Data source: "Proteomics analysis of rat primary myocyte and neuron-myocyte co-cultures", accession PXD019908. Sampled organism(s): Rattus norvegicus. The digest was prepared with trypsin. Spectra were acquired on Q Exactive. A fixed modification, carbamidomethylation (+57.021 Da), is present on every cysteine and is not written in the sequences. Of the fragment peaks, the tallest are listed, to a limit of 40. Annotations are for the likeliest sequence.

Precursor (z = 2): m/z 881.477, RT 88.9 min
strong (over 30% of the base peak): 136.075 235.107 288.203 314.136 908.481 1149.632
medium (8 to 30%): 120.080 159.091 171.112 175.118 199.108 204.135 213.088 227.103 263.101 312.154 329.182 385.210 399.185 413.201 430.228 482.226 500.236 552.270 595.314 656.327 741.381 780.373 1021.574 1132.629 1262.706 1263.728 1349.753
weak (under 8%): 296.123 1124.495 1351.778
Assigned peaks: 175.118 [y1], 288.203 [y2], 908.481 [y8], 1021.574 [y9], 1149.632 [y10], 1262.706 [y11], 1349.753 [y12], 199.108 [b2], 314.136 [b3], 413.201 [b4], 500.236 [b5], 741.381 [b7], 1132.629 [y10-NH3], 296.123 [b3-H2O], 482.226 [b5-H2O], 595.314 [b6-H2O], 171.112 [a2], 385.210 [a4], 213.088 [int(PD)], 312.154 [int(PDV)], 329.182 [int(SIQ)], 399.185 [int(PDVS)]
Rank 1: TPDVSIQLPSAHLDLR 99%
PTMs: none
Theoretical neutral mass: 1760.9421 Da
Explained intensity: 67%
Cleavages seen: 9 of 15
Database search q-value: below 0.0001
Residues whose order the peaks leave open: T1-P2, P9-D14